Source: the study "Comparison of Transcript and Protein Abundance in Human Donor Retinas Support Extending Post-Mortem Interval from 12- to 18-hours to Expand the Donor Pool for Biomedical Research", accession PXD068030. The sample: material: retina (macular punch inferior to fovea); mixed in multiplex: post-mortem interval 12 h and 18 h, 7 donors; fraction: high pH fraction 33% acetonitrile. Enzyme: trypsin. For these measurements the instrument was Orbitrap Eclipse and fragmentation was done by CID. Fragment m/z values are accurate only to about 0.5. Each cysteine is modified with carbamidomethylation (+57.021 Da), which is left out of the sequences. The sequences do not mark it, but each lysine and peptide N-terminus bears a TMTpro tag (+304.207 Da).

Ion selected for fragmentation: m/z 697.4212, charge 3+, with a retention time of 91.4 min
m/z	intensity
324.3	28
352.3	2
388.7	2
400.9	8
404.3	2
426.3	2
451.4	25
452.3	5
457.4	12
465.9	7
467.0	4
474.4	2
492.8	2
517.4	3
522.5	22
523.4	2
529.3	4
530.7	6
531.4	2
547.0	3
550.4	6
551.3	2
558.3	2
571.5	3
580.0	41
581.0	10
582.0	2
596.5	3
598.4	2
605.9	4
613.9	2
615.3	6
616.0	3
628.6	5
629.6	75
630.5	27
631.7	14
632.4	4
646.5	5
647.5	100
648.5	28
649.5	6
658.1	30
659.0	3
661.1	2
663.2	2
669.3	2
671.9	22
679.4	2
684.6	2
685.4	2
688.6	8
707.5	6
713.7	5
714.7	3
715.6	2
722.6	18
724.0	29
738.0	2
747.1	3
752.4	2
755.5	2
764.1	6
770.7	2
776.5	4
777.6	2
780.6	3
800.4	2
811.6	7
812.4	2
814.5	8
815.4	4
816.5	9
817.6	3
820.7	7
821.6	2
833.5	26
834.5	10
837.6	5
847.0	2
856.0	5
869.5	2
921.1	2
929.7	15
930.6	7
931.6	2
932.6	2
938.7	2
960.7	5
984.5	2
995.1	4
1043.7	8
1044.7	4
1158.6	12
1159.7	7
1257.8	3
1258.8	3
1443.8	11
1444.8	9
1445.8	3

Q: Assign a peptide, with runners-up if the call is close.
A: VLIWNLDVGEPVK (99%)

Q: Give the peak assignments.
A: {"y3^2": 324.3, "b1": 404.3, "y1": 451.4, "y1 13C": 452.3, "b2": 517.4, "b6^2": 522.5, "y2": 550.4, "y2 13C": 551.3, "b7^2": 580.0, "b8^2": 629.6, "y3": 647.5, "y3 13C": 648.5, "b9^2": 658.1, "b10^2": 722.6, "y4": 776.5, "y4 13C": 777.6, "b4": 816.5, "b4 13C": 817.6, "b12^2": 820.7, "y5": 833.5, "y5 13C": 834.5, "b6": 1043.7, "b6 13C": 1044.7, "b7": 1158.6, "b7 13C": 1159.7, "b8": 1257.8, "b8 13C": 1258.8, "b10": 1443.8, "b10 13C": 1444.8}

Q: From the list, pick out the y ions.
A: y1, y2, y3, y4 and y5.